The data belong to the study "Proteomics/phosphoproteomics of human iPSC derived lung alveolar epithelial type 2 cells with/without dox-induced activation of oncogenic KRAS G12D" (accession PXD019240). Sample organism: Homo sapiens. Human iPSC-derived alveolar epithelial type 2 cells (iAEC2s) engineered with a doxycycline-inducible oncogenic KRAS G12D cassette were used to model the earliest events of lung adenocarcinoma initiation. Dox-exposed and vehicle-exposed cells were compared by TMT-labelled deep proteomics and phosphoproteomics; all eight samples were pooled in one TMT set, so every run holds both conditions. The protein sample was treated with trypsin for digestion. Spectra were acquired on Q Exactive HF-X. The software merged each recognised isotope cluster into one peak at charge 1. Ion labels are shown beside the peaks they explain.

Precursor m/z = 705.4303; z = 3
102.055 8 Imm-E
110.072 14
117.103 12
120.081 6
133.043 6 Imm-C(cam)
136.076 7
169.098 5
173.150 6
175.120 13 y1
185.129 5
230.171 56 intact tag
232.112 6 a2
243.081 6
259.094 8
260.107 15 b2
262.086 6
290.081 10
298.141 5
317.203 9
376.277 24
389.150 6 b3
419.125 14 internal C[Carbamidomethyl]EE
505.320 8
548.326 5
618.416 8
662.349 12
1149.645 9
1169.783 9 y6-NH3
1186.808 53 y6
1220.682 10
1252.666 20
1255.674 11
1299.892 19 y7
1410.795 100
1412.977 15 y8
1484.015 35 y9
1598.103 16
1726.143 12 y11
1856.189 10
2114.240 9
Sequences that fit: {"VC[Carbamidomethyl]EEIAIIPSK[TMT6plex]K[TMT6plex]LR": 0.99}
Modifications: carbamidomethylation on C2, a TMT 6/10/11-plex tag on K11 and a TMT 6/10/11-plex tag on K12; Formula: C89[13C]8H170N22[15N]2O25S; Precursor error: -0.4 ppm; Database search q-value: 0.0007; From protein: Small ribosomal subunit protein eS17 (RPS17, P08708); Residues: 34-47; Neutral mass: 2113.269 Da; Order not fixed by the main ion series: V1-C2, E4-I5, P9-L13